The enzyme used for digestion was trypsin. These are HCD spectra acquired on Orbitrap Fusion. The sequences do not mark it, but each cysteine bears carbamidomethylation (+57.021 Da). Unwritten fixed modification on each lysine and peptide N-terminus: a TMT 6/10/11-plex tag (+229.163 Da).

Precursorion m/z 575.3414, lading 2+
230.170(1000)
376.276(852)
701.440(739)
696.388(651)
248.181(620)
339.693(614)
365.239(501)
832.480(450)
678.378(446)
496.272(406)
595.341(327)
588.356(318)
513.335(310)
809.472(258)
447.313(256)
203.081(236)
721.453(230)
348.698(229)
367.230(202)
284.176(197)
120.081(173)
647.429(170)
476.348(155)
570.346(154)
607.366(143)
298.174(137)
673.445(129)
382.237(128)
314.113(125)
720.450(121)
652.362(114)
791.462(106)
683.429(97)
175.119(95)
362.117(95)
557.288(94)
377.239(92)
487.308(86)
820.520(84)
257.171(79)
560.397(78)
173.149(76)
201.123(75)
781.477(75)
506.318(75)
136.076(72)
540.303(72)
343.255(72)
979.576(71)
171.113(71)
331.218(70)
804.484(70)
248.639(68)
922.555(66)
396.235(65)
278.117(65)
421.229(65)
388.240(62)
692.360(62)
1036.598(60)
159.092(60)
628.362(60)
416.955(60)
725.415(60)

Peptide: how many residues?
9 residues long.

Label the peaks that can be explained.
388.240 is b(2); 487.308 is b(3); 588.356 is b(4); 701.440 is b(5); 832.480 is b(6); 201.123 is y(2)-H2O; 570.346 is b(4)-H2O; 683.429 is b(5)-H2O; 673.445 is a(5); 804.484 is a(6); 230.170 is cleaved tag

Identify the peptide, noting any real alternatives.
GTVTLMVLS (strong)

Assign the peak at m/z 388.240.
The signal at m/z 388.240 is annotated b(2): the first 2 residues (GT), charge 1+.

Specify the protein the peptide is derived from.
Multiple PDZ domain protein (Mpdz, O55164), residues 2046 to 2054.

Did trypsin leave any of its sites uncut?
None.

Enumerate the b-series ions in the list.
b2, b3, b4, b5 and b6.